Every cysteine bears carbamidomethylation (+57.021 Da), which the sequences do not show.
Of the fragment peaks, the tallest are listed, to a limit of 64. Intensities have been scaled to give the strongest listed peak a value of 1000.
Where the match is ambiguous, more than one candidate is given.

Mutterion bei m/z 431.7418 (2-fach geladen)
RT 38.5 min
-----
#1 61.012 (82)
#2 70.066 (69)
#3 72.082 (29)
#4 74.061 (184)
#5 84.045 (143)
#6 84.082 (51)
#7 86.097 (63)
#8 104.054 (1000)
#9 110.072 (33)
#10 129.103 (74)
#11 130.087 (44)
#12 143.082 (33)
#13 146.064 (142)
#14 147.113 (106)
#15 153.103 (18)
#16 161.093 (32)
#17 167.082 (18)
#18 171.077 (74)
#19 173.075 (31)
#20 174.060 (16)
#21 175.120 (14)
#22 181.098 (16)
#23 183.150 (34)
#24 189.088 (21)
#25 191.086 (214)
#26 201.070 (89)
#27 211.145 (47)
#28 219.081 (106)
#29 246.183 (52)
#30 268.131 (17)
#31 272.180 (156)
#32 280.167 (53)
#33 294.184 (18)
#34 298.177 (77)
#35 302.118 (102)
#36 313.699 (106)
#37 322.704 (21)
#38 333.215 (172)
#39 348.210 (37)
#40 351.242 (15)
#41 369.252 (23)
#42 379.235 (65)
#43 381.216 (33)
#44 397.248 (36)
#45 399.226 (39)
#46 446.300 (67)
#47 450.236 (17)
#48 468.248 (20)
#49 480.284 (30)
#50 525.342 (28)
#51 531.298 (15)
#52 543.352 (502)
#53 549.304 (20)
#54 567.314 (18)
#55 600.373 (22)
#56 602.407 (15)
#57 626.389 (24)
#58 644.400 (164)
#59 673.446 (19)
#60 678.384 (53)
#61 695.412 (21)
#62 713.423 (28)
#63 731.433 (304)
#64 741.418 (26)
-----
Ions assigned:
  147.113 y1
  246.183 y2
  333.215 y3
  446.300 y4
  543.352 y5
  272.180 y5^2
  644.400 y6
  322.704 y6^2
  731.433 y7
  219.081 b2
  129.103 y1-H2O
  130.087 y1-NH3
  525.342 y5-H2O
  626.389 y6-H2O
  313.699 y6-H2O^2
  713.423 y7-H2O
  201.070 b2-H2O
  302.118 b3-H2O
  191.086 a2
  161.093 ST-CO internal
  171.077 ST-H2O internal
  183.150 PL-CO internal
  189.088 ST internal
  211.145 PL internal
  280.167 PLS-H2O internal
  298.177 PLS internal
  397.248 PLSV internal
  399.226 STPL internal
  70.066 immonium P
  72.082 immonium V
  74.061 immonium T
  84.082 immonium K-NH3
  86.097 immonium L/I
  104.054 immonium M
Candidate: MSTPLSVK
Confidence: 0.99
Molecular formula: C37H67N9O12S
Error: +7.0 ppm
Share of listed intensity explained: 80%
Bond coverage: 7 of 7
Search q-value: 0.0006
Protein's organism: Homo sapiens
Neutral mass: 861.469 Da
Peptide ends: one end was not made by the enzyme
Residues the ladder does not order: none

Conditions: The sample is from Homo sapiens. Sample conditions: strain: HEK293T; material: cells; genotype: overexpression of Flag-tagged human RIPK1; treatment: anti-Flag pull-down of Flag-RIPK1; extract: anti-Flag immunoprecipitate, in-gel tryptic digest. Proteolysis was carried out with trypsin. The spectra come from Orbitrap Fusion, and fragmentation was by HCD.